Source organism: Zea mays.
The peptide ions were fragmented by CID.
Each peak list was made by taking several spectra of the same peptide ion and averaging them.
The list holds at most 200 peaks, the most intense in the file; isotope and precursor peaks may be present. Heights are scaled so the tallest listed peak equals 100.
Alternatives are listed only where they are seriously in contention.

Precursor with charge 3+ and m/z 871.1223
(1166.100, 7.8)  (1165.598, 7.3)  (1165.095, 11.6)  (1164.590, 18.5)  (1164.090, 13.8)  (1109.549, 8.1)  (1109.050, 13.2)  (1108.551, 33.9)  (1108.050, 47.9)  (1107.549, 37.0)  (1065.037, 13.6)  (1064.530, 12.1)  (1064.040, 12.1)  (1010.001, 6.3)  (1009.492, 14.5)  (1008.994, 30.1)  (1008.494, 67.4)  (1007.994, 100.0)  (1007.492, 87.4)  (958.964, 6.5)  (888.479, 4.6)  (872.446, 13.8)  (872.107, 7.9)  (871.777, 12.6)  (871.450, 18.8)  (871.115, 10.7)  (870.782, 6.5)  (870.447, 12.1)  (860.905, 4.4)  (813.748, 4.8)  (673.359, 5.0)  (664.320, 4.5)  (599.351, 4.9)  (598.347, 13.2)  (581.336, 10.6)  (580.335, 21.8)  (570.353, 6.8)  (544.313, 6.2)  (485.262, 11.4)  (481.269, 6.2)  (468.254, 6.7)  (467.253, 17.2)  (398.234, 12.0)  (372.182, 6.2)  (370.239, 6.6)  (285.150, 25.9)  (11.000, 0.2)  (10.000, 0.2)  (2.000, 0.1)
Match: VGQISIPGC(+57.02)IVHC(+57.02)FGVITEHLFK
Match confidence: 90%
Elemental formula: C119H187N31O31S2; Calculated monoisotopic mass: 2610.3451 Da; Explained intensity: 88%; Backbone bonds with an ion: 7 of 22
Annotation: y4 at 544.313; y5 at 673.359; y16++ at 958.964; y17++ at 1007.492; y18++ at 1064.040; y19++ at 1107.549; y20++ at 1164.090; b3 at 285.150; b4 at 398.234; b5 at 485.262; b6 at 598.347; b5-H2O at 467.253; b6-H2O at 580.335; a4 at 370.239; a6 at 570.353; precursor+++ at 871.115; internal-PGC(+57.02)IVH at 664.320; b5-H2O 13C at 468.254; b6-H2O 13C at 581.336; b6 13C at 599.351; precursor+++ 13C at 871.450; precursor+++ 13C2 at 871.777; precursor+++ 13C3 at 872.107; y17++ 13C at 1007.994; y17++ 13C2 at 1008.494; y17++ 13C3 at 1008.994; y18++ 13C at 1064.530; y18++ 13C2 at 1065.037; y19++ 13C at 1108.050; y19++ 13C2 at 1108.551; y19++ 13C3 at 1109.050; y20++ 13C at 1164.590; y20++ 13C2 at 1165.095; y20++ 13C3 at 1165.598